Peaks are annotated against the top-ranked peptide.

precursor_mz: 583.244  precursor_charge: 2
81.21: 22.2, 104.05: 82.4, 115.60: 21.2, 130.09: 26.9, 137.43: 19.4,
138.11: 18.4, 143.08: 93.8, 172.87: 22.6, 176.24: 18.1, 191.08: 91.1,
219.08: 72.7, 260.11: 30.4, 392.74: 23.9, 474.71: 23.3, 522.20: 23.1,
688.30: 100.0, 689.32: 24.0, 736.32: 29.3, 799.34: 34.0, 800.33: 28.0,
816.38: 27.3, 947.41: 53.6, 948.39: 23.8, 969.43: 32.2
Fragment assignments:
688.30: y(6)
816.38: y(7)
947.41: y(8)
219.08: b(2)
130.09: y(1)-NH3
799.34: y(7)-NH3
191.08: a(2)
260.11: int MQ
104.05: imm M
Proposed peptide: SMMQGSEHMK (highly likely, 90%)
PTMs: none; Intensity explained: 55%; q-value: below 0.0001; Protein match: Lyase/dioxygenase (BATR1942_01165, A0ABN3ZAR1)

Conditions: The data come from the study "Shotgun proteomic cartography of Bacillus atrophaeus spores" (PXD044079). Taxonomy: Bacillus atrophaeus ATCC 9372. Conditions of this sample: strain: ATCC 9372; material: spores; extract: SDS-PAGE single band, trypsin digest. Proteins were subjected to digestion with trypsin. Instrument: Q Exactive HF.